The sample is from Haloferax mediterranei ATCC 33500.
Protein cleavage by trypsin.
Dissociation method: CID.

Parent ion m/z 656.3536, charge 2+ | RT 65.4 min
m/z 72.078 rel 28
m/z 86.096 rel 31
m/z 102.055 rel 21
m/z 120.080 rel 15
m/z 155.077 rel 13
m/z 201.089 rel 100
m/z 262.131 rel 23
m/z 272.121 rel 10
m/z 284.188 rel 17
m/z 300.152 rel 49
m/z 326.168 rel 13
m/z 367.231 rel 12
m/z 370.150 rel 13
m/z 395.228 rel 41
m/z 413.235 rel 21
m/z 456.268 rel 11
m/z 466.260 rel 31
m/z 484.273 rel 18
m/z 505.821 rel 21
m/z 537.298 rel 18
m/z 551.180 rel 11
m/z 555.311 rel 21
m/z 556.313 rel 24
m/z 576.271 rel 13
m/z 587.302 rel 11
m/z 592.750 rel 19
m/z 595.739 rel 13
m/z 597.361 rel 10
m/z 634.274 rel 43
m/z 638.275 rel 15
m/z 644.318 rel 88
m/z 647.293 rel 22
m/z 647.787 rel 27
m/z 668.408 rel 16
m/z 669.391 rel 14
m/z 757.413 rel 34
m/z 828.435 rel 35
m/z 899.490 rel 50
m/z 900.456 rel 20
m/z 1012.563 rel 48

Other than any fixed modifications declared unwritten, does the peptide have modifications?
No.

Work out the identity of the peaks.
imm V 72.078
imm L/I 86.096
a1+ 102.055
b2+ 201.089
b3+ 300.152
internal-PVE 326.168
internal-LGPV 367.231
b4-H2O+ 395.228
b4+ 413.235
b5-H2O+ 466.260
b5+ 484.273
b6-H2O+ 537.298
b6+ 555.311
y11++ 556.313
y5+ 587.302
y6+ 644.318
b7+ 668.408
y7+ 757.413
y8+ 828.435
y9+ 899.490
y10+ 1012.563

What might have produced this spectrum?
EAVLAALGPVEDK
Reliability: 0.90

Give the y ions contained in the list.
y5, y6, y7, y8, y9, y10 and y11.